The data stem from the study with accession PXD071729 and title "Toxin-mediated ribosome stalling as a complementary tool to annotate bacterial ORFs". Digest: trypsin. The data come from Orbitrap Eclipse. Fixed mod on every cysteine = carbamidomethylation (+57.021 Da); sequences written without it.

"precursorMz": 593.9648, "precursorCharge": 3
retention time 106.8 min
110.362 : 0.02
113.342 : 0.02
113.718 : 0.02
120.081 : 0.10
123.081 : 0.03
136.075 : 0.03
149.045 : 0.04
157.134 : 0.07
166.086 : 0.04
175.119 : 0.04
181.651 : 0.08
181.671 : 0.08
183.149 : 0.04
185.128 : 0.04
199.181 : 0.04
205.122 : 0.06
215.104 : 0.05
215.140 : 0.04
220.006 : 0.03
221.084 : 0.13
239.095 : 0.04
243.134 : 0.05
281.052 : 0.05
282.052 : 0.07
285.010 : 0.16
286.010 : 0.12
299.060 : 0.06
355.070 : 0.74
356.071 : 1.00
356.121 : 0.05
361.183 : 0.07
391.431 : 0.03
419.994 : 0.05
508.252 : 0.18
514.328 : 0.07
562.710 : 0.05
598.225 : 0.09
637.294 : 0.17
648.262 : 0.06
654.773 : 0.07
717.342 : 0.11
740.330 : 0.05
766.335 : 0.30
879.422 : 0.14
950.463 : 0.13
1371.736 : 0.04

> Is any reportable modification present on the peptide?
No.

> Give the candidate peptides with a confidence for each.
{"TSTNELALAIEEFGER": "99%"}

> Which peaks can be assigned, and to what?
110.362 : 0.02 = ?
113.342 : 0.02 = ?
113.718 : 0.02 = ?
120.081 : 0.10 = imm F
123.081 : 0.03 = ?
136.075 : 0.03 = ?
149.045 : 0.04 = ?
157.134 : 0.07 = ?
166.086 : 0.04 = ?
175.119 : 0.04 = y1
181.651 : 0.08 = ?
181.671 : 0.08 = ?
183.149 : 0.04 = ?
185.128 : 0.04 = ?
199.181 : 0.04 = ?
205.122 : 0.06 = ?
215.104 : 0.05 = ?
215.140 : 0.04 = ?
220.006 : 0.03 = ?
221.084 : 0.13 = ?
239.095 : 0.04 = ?
243.134 : 0.05 = ?
281.052 : 0.05 = ?
282.052 : 0.07 = ?
285.010 : 0.16 = ?
286.010 : 0.12 = ?
299.060 : 0.06 = ?
355.070 : 0.74 = ?
356.071 : 1.00 = ?
356.121 : 0.05 = ?
361.183 : 0.07 = y3
391.431 : 0.03 = ?
419.994 : 0.05 = ?
508.252 : 0.18 = y4
514.328 : 0.07 = ?
562.710 : 0.05 = ?
598.225 : 0.09 = ?
637.294 : 0.17 = y5
648.262 : 0.06 = ?
654.773 : 0.07 = ?
717.342 : 0.11 = b7
740.330 : 0.05 = ?
766.335 : 0.30 = y6
879.422 : 0.14 = y7
950.463 : 0.13 = y8
1371.736 : 0.04 = ?

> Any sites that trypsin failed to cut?
It has none.

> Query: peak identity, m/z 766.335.
Peak at m/z 766.335, assigned y6: the last 6 residues (EEFGER), charge 1+.